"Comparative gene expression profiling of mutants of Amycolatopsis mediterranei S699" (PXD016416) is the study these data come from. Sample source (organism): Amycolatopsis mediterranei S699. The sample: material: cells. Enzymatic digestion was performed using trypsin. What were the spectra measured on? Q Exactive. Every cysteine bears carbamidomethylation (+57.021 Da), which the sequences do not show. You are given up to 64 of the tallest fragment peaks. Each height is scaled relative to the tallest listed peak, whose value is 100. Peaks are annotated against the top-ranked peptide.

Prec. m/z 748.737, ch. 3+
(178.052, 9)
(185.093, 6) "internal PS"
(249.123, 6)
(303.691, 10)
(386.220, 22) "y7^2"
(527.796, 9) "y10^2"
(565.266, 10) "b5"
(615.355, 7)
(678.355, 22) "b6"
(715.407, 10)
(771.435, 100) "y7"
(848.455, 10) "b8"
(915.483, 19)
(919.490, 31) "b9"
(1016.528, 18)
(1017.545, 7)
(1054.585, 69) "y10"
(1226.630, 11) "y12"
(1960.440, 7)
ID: QHDAILLGAVGDPSVPSGILER, 90%
Modifications: none; Monoisotopic mass: 2243.1910 Da; Matched intensity: 76%; Cleavages seen: 7 of 21; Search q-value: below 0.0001; Protein: 3-isopropylmalate dehydrogenase (leuB, A0A9R0U733); Protein positions: 59-80; Protein's organism: Amycolatopsis mediterranei; Precursor neutral mass: 2243.189 Da